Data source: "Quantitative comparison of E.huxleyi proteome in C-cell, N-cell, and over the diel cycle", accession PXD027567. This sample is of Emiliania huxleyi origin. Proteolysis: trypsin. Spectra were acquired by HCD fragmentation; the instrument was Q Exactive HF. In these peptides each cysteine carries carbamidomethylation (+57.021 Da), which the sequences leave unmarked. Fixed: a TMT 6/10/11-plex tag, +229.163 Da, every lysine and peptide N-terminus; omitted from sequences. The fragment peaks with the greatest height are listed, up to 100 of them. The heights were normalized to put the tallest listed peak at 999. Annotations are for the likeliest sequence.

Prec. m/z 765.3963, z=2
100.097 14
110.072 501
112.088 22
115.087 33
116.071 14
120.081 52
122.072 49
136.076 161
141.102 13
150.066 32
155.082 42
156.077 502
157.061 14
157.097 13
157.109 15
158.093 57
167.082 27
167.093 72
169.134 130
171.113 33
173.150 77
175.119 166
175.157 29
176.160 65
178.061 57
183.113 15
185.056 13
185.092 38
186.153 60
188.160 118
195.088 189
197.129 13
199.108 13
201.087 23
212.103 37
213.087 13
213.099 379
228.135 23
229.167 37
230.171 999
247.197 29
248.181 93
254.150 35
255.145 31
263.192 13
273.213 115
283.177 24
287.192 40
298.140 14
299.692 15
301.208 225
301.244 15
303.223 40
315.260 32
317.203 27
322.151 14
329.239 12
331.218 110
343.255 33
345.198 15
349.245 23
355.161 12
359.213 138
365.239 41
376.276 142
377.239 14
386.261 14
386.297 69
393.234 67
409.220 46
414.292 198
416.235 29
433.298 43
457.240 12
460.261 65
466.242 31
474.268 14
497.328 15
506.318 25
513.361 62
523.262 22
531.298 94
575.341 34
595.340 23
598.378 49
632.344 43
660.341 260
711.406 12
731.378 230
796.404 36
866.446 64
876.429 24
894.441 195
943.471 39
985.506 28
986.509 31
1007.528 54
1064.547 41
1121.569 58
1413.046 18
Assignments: [(110.072, "imm H"), (136.076, "imm Y"), (156.077, "y1"), (195.088, "y2-H2O"), (212.103, "internal GGP"), (213.099, "y2"), (228.135, "internal LGG"), (230.171, "intact tag"), (254.150, "internal GPV"), (331.218, "a1"), (359.213, "b1"), (409.220, "y4"), (460.261, "b2"), (466.242, "y5"), (523.262, "y6"), (531.298, "b3"), (632.344, "a4"), (660.341, "b4"), (731.378, "b5"), (866.446, "a6"), (876.429, "b6-H2O"), (894.441, "b6"), (1007.528, "b7"), (1064.547, "b8"), (1121.569, "b9")]
Candidates:
#1 ETAEAYLGGPVGH - 99%
Monoisotopic mass: 1528.7725 Da
Bonds covered: 11 of 12
Organism: Emiliania huxleyi
Precursor neutral mass: 1528.778 Da